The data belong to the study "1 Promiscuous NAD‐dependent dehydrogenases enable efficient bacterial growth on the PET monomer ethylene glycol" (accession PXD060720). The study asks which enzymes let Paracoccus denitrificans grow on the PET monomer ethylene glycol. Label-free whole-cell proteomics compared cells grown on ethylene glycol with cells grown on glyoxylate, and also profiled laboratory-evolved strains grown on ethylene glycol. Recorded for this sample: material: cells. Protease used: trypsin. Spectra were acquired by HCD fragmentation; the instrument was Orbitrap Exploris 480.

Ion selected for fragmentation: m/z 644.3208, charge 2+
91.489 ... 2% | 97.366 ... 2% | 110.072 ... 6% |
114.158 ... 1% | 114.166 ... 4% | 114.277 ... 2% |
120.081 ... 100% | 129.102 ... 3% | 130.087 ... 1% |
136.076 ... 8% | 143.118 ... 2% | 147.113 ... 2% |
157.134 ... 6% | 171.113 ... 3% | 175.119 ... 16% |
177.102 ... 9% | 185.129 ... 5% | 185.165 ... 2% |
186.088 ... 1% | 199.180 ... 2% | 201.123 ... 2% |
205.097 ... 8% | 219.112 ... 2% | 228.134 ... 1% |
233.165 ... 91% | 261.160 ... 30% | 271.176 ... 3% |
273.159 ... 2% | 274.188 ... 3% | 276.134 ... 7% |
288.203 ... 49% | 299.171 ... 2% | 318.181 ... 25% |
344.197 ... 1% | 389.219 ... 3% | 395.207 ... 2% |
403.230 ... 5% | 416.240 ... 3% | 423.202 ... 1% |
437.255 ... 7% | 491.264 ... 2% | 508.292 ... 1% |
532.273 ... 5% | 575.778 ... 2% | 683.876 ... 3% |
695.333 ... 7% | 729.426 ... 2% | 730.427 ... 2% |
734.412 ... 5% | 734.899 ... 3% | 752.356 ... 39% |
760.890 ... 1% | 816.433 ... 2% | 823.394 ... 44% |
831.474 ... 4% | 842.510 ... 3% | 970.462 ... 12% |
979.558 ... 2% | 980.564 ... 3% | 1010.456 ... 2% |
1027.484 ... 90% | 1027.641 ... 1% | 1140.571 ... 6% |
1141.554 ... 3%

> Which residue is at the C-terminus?
R = arginine.

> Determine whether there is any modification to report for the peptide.
No.

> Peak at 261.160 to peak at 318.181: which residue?
Taking the difference yields 57.021, in agreement with glycine (G), residue mass 57.021.

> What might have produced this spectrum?
* FLGFAGYEDIR (prob. 99%)

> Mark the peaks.
immonium F 120.08
immonium Y 136.08
internal-LG-28 143.12
internal-LG 171.11
y1 175.12
internal-GF-28 177.10
internal-GF 205.10
internal-FA 219.11
a2 233.17
b2 261.16
y2-17 271.18
internal-GFA 276.13
y2 288.20
b3 318.18
internal-LGFA 389.22
y3 403.23
y4 532.27
y5 695.33
y6 752.36
y7 823.39
y8 970.46
y9-17 1010.46
y9 1027.48
y10 1140.57